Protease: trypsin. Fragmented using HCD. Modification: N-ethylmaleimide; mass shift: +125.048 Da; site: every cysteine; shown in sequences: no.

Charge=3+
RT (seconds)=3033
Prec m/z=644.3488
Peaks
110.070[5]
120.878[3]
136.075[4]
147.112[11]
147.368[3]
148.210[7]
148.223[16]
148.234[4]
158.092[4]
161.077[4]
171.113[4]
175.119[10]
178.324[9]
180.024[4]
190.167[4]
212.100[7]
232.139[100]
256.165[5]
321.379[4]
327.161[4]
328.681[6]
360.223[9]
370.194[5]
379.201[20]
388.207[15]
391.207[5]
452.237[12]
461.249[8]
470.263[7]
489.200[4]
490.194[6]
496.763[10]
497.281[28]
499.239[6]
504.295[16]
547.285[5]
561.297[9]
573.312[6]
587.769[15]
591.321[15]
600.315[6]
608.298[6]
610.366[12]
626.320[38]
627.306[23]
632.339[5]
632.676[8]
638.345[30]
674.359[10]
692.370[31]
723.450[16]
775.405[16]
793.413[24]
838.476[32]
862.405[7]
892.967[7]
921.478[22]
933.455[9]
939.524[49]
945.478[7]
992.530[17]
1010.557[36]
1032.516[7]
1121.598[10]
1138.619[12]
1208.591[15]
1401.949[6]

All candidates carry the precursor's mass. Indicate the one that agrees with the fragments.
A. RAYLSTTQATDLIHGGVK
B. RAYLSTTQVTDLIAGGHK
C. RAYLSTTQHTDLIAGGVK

A, namely RAYLSTTQATDLIHGGVK. The counts of b and y ions that match are 21 for A, 13 for B and 12 for C.

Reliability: 99%
Matched peaks: 939.524 (y9), 1010.557 (y10), 838.476 (y8), 692.370 (b6), 638.345 (precursor-H2O³⁺), 497.281 (y5), 793.413 (b7), 921.478 (b8), 723.450 (y7), 504.295 (b4), 775.405 (b7-H2O), 388.207 (b7-H2O²⁺), 591.321 (b5), 1208.591 (b11), 610.366 (y6), 1138.619 (y11), 452.237 (b8-H2O²⁺), 147.112 (y1), 496.763 (b9²⁺), 674.359 (b6-H2O), 1121.598 (y11-NH3), 360.223 (y4), 561.297 (y11-NH3²⁺), 461.249 (b8²⁺), 470.263 (y9²⁺), 892.967 (b17²⁺), 573.312 (b5-H2O), 110.070 (immonium H), 547.285 (b10²⁺), 391.207 (b3), 136.075 (immonium Y)